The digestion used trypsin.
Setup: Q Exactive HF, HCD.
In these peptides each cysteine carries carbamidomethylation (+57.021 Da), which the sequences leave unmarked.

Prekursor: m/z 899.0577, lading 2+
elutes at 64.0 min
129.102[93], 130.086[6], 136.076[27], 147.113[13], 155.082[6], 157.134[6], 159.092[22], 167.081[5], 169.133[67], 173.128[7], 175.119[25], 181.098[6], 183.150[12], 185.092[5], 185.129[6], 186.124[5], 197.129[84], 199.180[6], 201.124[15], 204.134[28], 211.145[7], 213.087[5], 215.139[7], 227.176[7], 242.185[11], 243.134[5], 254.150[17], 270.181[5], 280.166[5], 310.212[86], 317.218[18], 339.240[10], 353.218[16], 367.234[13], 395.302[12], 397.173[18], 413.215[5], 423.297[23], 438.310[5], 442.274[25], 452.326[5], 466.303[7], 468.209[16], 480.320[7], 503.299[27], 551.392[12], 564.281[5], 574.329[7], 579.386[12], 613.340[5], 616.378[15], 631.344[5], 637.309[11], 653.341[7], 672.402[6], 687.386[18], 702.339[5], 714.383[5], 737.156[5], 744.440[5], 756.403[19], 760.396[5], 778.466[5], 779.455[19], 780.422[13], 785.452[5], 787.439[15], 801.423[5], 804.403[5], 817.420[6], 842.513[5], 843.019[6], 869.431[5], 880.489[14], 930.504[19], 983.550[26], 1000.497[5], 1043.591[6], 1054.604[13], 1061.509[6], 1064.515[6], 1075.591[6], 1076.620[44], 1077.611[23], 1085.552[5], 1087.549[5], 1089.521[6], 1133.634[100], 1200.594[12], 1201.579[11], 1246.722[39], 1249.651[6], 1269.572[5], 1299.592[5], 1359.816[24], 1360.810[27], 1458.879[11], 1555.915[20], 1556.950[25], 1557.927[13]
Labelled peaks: y1 +K (147.113) | y2 +G (204.134) | y3 +L (317.218) | y4 +W (503.299) | y5 +L (616.378) | y6 +Y (779.455) | y7 +T (880.489) | y9 +PV (1076.620) | y10 +G (1133.634) | y11 +L (1246.722) | y12 +L (1359.816) | y13 +V (1458.879) | y14 +P (1555.915) | y14^2 (778.466) | y15^2 +K (842.513) | b2 +IK (242.185) | b3 +P (339.240) | b4 +V (438.310) | b5 +L (551.392) | y1-18 (129.102) | y1-17 (130.086) | y2-18 (186.124) | internal GPV (254.150) | internal PVL (310.212) | internal LGPV (367.234) | internal PVLL (423.297) | internal PVLLG (480.320) | internal TYLW (564.281) | imm Y (136.076) | imm W (159.092) | y15^2 iso1 (843.019) | y12 iso1 (1360.810)
Ranking:
- IKPVLLGPVTYLWLGK	0.99
Elemental formula: C90H145N19O19
Matched intensity: 50%
Bond coverage: 14 of 15
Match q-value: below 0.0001
Order not fixed by the main ion series: P8-V9